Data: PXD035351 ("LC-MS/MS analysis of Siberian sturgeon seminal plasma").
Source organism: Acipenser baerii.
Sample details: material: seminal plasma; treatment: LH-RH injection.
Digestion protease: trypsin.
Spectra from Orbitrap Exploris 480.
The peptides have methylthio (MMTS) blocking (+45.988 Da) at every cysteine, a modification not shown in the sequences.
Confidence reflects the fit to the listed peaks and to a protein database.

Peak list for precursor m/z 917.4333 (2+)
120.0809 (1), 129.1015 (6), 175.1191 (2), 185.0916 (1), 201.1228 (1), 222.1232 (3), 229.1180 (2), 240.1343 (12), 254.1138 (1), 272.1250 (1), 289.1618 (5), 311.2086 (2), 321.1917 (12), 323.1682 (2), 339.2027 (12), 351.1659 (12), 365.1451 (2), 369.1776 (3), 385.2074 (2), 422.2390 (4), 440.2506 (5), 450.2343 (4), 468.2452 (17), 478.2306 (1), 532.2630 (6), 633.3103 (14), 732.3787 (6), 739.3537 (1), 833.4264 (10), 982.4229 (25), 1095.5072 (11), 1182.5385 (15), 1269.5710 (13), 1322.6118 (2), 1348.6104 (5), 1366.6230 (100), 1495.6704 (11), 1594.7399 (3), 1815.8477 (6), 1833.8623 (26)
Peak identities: 175.1191 y1; 289.1618 y3; 532.2630 y5; 633.3103 y6; 732.3787 y7; 833.4264 y8; 982.4229 y9; 1095.5072 y10; 1182.5385 y11; 1269.5710 y12; 1366.6230 y13; 1495.6704 y14; 1594.7399 y15; 240.1343 b2; 339.2027 b3; 468.2452 b4; 1348.6104 y13-H2O; 222.1232 b2-H2O; 321.1917 b3-H2O; 450.2343 b4-H2O; 311.2086 a3; 440.2506 a4; 1833.8623 precursor; 185.0916 int. PS; 201.1228 int. SL; 229.1180 int. VE; 254.1138 int. PSS-H2O; 272.1250 int. PSS; 385.2074 int. PSSL
Candidates, best first:
* (-17.03)-QKVEPSSLCTVTGWGGR [99%]
Modified residues: cyclisation to pyroglutamate on the N-terminus
Calculated monoisotopic mass: 1832.8549 Da
Mass error: -1.6 ppm
Share of listed intensity explained: 89%